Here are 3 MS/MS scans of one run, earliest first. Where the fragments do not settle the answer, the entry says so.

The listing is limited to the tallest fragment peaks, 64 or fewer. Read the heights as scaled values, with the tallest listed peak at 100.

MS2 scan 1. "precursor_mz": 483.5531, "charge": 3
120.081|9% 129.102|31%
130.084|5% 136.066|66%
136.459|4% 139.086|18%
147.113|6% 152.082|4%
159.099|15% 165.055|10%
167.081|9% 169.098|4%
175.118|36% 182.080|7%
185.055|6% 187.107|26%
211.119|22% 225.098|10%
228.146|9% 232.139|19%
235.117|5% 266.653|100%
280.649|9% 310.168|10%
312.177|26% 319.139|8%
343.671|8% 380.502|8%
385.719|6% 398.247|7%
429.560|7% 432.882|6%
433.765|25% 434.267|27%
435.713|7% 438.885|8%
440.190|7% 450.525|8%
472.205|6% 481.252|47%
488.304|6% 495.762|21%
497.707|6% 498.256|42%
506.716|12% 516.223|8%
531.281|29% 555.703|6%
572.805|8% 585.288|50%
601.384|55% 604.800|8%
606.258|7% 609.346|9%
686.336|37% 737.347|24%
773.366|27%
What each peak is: y1 at 175.12, y2 at 312.18, y3 at 498.26, y4 at 585.29, y5 at 686.34, y5^2+ at 343.67, y6 at 773.37, y7^2+ at 435.71, b2 at 228.15, b2-NH3 at 211.12, b5-H3PO4 at 481.25
Rank 1: ARPSS(ph)PSTSWHR
How sure: medium, 75%
Other candidates: ARPS(ph)SPSTSWHR (very low, 25%)

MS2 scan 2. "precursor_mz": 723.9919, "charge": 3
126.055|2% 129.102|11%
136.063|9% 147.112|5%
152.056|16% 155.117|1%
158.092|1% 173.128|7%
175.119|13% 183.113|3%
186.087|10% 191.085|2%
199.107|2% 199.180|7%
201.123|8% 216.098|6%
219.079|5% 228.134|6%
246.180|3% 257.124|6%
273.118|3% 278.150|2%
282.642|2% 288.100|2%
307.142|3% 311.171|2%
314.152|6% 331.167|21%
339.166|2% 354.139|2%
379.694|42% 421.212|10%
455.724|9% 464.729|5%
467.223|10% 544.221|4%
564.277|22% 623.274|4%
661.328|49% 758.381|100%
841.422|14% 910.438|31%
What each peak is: y1 at 175.12, y3 at 467.22, y4 at 564.28, y4^2+ at 282.64, y5 at 661.33, y5^2+ at 331.17, y6 at 758.38, y6^2+ at 379.69, b2 at 201.12, y1-NH3 at 158.09, y7-H3PO4 at 841.42, y7-H3PO4^2+ at 421.21, y8-H3PO4^2+ at 464.73, b2-H2O at 183.11, b3-H2O at 314.15, a2 at 173.13, QG internal at 186.09, SM-CO internal at 191.09, SQ internal at 216.10, SM internal at 219.08, GAV internal at 228.13, QGA internal at 257.12, SQG internal at 273.12
Rank 1: LSMSQGAVANANST(ph)PPPYER
How sure: fairly high, 85%

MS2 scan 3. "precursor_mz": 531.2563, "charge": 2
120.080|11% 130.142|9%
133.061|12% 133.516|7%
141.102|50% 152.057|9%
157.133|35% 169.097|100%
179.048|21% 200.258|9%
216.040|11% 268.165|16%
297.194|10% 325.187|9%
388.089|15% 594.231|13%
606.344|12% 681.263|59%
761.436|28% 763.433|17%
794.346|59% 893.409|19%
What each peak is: y4 at 594.23, y5 at 681.26, y6 at 794.35, y7 at 893.41, b2 at 169.10, b3 at 268.17, a2 at 141.10, SGY(ph) internal at 388.09, immonium F at 120.08, immonium Y(ph) at 216.04
Rank 1: PAVLSGY(ph)FK
How sure: high, 99%

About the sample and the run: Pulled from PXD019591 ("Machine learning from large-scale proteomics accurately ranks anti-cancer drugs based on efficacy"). This one is from Homo sapiens. Proteomic and phosphoproteomic profiling of a panel of AML, esophageal and hepatocellular carcinoma cell lines, each grown in three independent cultures, to train a machine learning model that ranks anti-cancer drugs by efficacy. Runs are basal profiles without drug treatment. The peptides result from digestion with trypsin. Instrument of acquisition: Q Exactive Plus.